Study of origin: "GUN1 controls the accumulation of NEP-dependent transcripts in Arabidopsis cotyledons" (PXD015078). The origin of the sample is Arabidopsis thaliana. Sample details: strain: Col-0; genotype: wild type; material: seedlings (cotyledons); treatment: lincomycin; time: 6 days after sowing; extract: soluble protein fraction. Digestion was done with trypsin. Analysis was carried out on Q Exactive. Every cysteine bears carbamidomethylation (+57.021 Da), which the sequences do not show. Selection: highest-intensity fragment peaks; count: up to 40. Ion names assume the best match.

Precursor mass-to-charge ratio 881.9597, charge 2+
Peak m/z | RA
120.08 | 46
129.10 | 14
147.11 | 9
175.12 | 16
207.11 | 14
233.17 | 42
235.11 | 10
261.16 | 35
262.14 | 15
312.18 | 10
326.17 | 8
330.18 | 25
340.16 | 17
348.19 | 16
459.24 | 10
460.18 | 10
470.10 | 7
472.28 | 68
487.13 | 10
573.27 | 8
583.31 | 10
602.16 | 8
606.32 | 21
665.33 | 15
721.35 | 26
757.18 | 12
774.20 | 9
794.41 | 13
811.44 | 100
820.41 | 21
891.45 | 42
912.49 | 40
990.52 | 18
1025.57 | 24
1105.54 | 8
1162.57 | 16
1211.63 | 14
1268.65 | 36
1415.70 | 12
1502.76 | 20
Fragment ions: 811.44: y7; 472.28: y4; 120.08: imm. F; 233.17: a2; 912.49: y8; 1268.65: y12; 261.16: b2; 330.18: b3-H2O; 1025.57: y9; 606.32: y11++; 1502.76: y14; 340.16: internal-PNQ; 348.19: b3; 262.14: y2; 665.33: internal-PNQPID; 1211.63: y11; 207.11: internal-FS-CO; 129.10: y1-H2O; 794.41: y7-NH3; 235.11: internal-FS; 583.31: y5-NH3; 147.11: y1; 326.17: internal-PID
Top candidate: IFSFGGELTPNQPIDK
P(correct): 99%
Could also be: none
Theoretical neutral mass: 1761.8938 Da; Precursor error: +6.3 ppm; Matched intensity: 72%; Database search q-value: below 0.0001